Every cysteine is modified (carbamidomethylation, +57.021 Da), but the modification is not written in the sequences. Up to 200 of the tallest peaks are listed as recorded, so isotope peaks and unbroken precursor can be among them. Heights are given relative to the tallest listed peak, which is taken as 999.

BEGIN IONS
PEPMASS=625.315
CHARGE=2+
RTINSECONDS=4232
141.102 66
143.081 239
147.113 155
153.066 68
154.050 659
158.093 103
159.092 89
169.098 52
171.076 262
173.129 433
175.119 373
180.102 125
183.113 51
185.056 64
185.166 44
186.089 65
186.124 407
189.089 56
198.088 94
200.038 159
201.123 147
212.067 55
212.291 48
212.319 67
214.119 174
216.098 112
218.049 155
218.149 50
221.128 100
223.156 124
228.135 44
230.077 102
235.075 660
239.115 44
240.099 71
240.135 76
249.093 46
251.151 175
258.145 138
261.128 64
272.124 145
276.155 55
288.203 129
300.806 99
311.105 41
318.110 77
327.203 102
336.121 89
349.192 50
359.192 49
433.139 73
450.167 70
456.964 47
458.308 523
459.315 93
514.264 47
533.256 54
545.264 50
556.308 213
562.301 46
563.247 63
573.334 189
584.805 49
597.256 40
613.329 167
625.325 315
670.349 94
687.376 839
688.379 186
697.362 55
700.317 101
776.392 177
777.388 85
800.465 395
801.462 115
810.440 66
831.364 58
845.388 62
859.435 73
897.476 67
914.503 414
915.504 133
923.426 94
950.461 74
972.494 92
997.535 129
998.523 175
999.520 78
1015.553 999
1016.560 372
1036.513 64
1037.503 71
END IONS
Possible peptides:
1) SM[Oxidation]TNINDGLLR [99%]
Chemical formula: C50H88N16O19S
Calculated monoisotopic mass: 1248.6132 Da
Cleavages seen: 8 of 10
Species: Rattus norvegicus
Interpreted peaks: y1 = 175.119, y2 = 288.203, y4 = 458.308, y5 = 573.334, y6 = 687.376, y7 = 800.465, y8 = 914.503, y9 = 1015.553, b2 = 235.075, b3 = 336.121, b4 = 450.167, b5 = 563.247, y1-NH3 = 158.093, y5-NH3 = 556.308, y6-NH3 = 670.349, y8-NH3 = 897.476, y9-H2O = 997.535, y9-NH3 = 998.523, b2-CH4SO = 171.076, b3-CH4SO = 272.124, b3-H2O = 318.110, b4-NH3 = 433.139, internal TN-H2O = 198.088, internal TN = 216.098, internal NI = 228.135, internal ND = 230.077, internal M[Oxidation]T = 249.093, y4 M+1 = 459.315, y6 M+1 = 688.379, y7 M+1 = 801.462, y8 M+1 = 915.504, y9-NH3 M+1 = 999.520, y9 M+1 = 1016.560

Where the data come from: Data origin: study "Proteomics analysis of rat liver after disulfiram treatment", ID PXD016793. Species sampled: Rattus norvegicus. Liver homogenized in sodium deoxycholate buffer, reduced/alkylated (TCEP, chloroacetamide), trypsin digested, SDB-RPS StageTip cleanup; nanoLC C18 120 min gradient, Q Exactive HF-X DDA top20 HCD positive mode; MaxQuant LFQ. Proteins were cut into peptides with trypsin. The fragments were produced by HCD.